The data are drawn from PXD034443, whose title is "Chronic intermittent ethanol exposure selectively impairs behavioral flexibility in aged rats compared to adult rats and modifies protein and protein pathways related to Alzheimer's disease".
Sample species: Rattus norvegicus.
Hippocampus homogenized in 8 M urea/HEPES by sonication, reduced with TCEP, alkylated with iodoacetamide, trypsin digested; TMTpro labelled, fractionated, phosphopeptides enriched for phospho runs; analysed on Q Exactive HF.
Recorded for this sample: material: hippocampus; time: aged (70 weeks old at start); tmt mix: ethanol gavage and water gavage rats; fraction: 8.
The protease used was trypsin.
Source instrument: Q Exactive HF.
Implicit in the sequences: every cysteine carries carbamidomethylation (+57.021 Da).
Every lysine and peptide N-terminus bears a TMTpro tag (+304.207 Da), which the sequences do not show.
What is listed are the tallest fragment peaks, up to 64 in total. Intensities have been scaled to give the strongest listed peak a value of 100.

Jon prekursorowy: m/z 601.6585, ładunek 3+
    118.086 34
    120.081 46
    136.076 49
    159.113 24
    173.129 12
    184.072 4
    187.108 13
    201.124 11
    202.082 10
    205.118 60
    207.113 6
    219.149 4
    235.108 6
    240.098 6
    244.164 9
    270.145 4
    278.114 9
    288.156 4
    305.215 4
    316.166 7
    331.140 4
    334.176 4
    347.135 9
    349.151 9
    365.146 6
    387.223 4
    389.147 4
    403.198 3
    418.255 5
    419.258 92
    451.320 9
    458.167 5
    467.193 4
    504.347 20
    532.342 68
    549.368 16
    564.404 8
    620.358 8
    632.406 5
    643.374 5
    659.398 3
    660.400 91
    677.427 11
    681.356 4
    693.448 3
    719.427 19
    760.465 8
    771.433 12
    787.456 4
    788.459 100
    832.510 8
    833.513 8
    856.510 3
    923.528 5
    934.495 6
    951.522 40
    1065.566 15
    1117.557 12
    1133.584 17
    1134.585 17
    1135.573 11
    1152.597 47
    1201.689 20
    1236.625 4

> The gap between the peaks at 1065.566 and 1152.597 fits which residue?
It works out to 87.031, which fits serine (S) (residue mass 87.032).

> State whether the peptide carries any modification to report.
None to report.

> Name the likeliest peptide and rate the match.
{"NIQQYNSFVSLSV": "almost certain"}

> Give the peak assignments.
y1	118.086
y2	205.118
b1	419.258
b2	532.342
b3	660.400
b4	788.459
b5	951.522
b6	1065.566
b7	1152.597
y2-H2O	187.108
y4-H2O	387.223
b3-NH3	643.374
b4-NH3	771.433
b5-NH3	934.495
b7-H2O	1134.585
b7-NH3	1135.573
a2	504.347
a3	632.406
a4	760.465
a5	923.528
SL-CO internal	173.129
NS-H2O internal	184.072
SL internal	201.124
NS internal	202.082
SF-CO internal	207.113
SF internal	235.108
SLS-H2O internal	270.145
YN internal	278.114
SLS internal	288.156
SFV-H2O internal	316.166
NSF-H2O internal	331.140
SFV internal	334.176
YNS-H2O internal	347.135
NSF internal	349.151
YNS internal	365.146
immonium F	120.081
immonium Y	136.076
intact tag	305.215